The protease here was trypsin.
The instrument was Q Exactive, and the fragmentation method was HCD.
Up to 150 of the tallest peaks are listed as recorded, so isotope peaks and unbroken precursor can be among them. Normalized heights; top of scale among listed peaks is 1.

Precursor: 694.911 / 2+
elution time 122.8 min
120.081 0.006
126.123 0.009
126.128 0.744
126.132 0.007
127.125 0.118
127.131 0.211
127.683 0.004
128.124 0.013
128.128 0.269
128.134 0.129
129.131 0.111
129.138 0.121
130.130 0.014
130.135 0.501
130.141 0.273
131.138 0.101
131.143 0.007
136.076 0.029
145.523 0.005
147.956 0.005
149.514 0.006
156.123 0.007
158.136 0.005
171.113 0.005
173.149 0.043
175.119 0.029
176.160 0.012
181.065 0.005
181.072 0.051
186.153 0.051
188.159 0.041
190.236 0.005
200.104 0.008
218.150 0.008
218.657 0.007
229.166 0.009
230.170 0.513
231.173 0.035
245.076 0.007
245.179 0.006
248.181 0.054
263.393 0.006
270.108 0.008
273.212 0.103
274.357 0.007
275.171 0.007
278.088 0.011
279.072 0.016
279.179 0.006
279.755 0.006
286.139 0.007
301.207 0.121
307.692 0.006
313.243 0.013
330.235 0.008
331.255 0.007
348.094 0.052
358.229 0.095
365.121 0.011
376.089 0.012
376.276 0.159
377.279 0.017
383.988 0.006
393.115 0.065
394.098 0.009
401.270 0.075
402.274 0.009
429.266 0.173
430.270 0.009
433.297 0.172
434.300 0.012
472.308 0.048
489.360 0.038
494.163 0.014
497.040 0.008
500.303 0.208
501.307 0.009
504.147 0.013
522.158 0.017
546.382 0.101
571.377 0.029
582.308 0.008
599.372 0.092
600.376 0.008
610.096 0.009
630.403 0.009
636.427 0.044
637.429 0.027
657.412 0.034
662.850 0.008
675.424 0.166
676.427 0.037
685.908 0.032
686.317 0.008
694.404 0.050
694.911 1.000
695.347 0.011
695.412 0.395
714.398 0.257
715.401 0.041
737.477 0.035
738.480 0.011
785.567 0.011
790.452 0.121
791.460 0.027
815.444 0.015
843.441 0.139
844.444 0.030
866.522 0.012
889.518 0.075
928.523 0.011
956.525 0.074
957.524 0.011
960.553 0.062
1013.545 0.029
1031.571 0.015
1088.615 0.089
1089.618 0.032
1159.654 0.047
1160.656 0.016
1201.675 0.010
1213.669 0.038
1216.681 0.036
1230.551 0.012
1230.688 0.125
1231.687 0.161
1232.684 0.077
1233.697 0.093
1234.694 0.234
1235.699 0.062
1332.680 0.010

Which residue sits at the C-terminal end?
Lysine [K].

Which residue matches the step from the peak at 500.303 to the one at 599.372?
The interval measures 99.069 and matches valine (V), residue mass 99.068.

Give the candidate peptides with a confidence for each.
(+229.16)-AGAAVDELGK(+229.16)
Conf.: high
Also possible: -

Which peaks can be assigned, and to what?
prec++ = 694.91, reporter = 126.13, whole tag = 230.17, reporter = 130.14, prec++ isotope = 695.41, reporter = 130.14, reporter = 128.13, b6+ = 714.40, reporter = 127.13, b4+ = 500.30, b3+ = 429.27, y2+ = 433.30, y4+ = 675.42, y1+ = 376.28, b7+ = 843.44, reporter = 128.13, reporter = 129.14, y5+ = 790.45, b1+ = 301.21, reporter = 127.13, reporter = 129.13, a1+ = 273.21, y3+ = 546.38, reporter = 131.14, b2+ = 358.23, b5+ = 599.37, y9+ = 1088.62, y6+ = 889.52, a3+ = 401.27, b8+ = 956.53, y7+ = 960.55, a4+ = 472.31, b6+ isotope = 715.40, y4+ isotope = 676.43, whole tag isotope = 231.17, y4-H2O+ = 657.41, prec-H2O++ = 685.91, y9+ isotope = 1089.62, b7+ isotope = 844.44, b9+ = 1013.55, a5+ = 571.38, y5+ isotope = 791.46, y1+ isotope = 377.28, a7+ = 815.44, reporter = 130.13, reporter = 128.12, y2+ isotope = 434.30, b8+ isotope = 957.52, a3+ isotope = 402.27, reporter = 126.12, b4+ isotope = 501.31, b3+ isotope = 430.27, b5+ isotope = 600.38, internal GAA = 200.10, a2+ = 330.24, internal DE = 245.08, reporter = 126.13, reporter = 131.14, internal AVD = 286.14, internal AV = 171.11

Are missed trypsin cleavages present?
Zero.

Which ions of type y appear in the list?
y1, y2, y3, y4, y5, y6, y7 and y9.